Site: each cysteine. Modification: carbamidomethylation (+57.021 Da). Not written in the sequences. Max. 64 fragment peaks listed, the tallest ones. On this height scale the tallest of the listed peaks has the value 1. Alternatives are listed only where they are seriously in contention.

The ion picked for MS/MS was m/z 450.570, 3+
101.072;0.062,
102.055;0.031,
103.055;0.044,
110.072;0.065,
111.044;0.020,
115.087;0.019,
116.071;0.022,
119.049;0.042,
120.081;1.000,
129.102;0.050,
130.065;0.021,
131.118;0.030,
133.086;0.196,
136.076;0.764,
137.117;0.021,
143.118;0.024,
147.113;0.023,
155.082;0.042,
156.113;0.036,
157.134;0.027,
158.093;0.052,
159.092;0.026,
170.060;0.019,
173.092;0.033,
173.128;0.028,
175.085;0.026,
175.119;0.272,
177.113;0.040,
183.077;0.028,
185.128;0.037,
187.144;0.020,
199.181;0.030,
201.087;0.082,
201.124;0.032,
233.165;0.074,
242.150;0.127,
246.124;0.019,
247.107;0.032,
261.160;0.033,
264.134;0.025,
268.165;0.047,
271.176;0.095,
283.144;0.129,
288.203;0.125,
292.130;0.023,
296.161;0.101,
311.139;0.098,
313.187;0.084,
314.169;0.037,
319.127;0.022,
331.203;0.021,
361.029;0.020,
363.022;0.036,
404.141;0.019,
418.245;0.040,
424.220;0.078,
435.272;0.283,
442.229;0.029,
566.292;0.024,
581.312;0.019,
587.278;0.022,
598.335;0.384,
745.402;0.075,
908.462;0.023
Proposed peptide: EALQYFYFLR
Conf.: 99%
Other candidates: n/a
Monoisotopic mass: 1348.6816 Da | Observed mass: 1348.688 Da
Fragment assignments:
120.081 imm. F
136.076 imm. Y
598.335 y4
435.272 y3
175.119 y1
283.144 internal-YF-CO
242.150 internal-LQ
288.203 y2
296.161 b3-H2O
311.139 internal-YF
271.176 y2-NH3
313.187 internal-ALQ
201.087 b2
424.220 b4-H2O
745.402 y5
233.165 internal-FL-CO
101.072 imm. Q
158.093 y1-NH3
418.245 y3-NH3
185.128 internal-AL
314.169 b3
173.092 a2
261.160 internal-FL
102.055 a1
442.229 b4
183.077 b2-H2O
157.134 internal-AL-CO
264.134 internal-QY-CO
908.462 y6
292.130 internal-QY
587.278 b5-H2O
581.312 y4-NH3

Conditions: The sample comes from Homo sapiens. Experimental condition: material: breast tumour tissue (FFPE) spiked with super-SILAC mix. Digestion protease: trypsin. Fragmentation technique: HCD.